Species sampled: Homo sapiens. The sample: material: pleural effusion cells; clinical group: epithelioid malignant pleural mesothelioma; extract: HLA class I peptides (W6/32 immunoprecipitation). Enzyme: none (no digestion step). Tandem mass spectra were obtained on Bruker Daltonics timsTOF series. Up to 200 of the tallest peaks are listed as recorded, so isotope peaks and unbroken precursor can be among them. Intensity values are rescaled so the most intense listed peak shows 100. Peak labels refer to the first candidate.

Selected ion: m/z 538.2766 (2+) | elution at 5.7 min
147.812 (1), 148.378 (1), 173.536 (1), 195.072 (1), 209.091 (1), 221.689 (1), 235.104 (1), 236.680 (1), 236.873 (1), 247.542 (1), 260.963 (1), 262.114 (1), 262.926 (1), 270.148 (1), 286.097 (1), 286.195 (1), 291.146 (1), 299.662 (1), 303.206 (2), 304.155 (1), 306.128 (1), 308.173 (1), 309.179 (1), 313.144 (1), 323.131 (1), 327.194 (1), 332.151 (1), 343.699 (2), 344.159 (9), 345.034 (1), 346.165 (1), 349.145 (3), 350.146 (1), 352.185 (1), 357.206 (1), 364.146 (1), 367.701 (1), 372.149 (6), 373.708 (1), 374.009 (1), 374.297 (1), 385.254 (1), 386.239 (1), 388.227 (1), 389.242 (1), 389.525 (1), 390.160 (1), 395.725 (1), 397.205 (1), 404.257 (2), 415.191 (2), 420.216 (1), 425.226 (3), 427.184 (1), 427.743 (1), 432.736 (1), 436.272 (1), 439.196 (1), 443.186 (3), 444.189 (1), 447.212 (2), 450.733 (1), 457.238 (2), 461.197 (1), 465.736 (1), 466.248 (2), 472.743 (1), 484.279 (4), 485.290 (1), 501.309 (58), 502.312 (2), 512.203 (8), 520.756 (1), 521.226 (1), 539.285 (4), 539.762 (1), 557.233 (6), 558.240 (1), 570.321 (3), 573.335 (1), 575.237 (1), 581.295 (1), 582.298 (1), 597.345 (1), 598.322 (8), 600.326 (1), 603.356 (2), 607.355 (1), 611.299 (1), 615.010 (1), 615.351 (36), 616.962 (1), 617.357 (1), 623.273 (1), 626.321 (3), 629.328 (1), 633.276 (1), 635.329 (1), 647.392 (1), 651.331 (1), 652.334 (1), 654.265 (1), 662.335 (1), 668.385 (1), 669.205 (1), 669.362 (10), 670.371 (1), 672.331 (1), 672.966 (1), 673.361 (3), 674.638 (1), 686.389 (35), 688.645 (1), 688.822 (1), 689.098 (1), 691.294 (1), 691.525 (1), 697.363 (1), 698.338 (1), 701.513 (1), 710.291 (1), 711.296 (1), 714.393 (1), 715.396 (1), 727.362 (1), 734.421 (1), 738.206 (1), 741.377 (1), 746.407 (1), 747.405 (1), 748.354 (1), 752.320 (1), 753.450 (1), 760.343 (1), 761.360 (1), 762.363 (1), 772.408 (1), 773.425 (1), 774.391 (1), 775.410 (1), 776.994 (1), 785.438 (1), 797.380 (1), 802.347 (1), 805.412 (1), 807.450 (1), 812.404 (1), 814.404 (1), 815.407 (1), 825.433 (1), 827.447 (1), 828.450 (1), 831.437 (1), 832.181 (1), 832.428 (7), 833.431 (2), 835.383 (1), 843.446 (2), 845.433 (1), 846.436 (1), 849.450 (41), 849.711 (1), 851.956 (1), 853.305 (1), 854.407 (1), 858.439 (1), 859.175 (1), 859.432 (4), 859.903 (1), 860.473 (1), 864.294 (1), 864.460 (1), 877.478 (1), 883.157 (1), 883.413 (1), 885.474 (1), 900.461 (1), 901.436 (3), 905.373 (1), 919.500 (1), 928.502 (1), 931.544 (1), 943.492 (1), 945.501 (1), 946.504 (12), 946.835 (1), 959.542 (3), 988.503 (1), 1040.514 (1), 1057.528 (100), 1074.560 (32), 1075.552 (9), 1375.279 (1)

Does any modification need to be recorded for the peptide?
None to report.

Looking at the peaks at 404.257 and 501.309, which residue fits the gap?
Subtraction gives 97.052, which matches the residue mass of proline (P) (97.053).

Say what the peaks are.
303.21: y2 +KR
404.26: y3 +T
501.31: y4 +P
615.35: y5 +N
308.17: y5^2
686.39: y6 +A
343.70: y6^2
849.45: y7 +Y
425.23: y7^2
946.50: y8 +P
390.16: b3 +EPY
461.20: b4 +A
575.24: b5 +N
901.44: b8 +PTK
386.24: y3-H2O
484.28: y4-NH3
597.35: y5-H2O
598.32: y5-NH3
299.66: y5-NH3^2
668.39: y6-H2O
669.36: y6-NH3
831.44: y7-H2O
832.43: y7-NH3
928.50: y8-H2O
209.09: b2-H2O
372.15: b3-H2O
443.19: b4-H2O
557.23: b5-H2O
654.27: b6-H2O
883.41: b8-H2O
1075.55: prec
235.10: int(YA)
313.14: int(NPT)
327.19: int(PTK)
332.15: int(PYA)
349.15: int(YAN)
350.15: int(YAN) 13C
444.19: b4-H2O 13C
485.29: y4-NH3 13C
502.31: y4 13C
558.24: b5-H2O 13C
670.37: y6-NH3 13C
833.43: y7-NH3 13C

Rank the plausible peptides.
#1 EPYANPTKR (very high, 99%)

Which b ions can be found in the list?
b3, b4, b5 and b8.

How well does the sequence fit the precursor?
Expected m/z 538.2802; deviation -6.7 ppm.

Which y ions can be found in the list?
y2, y3, y4, y5, y6, y7 and y8.

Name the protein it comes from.
Heterogeneous nuclear ribonucleoprotein M (HNRNPM, P52272), residues 62 to 70.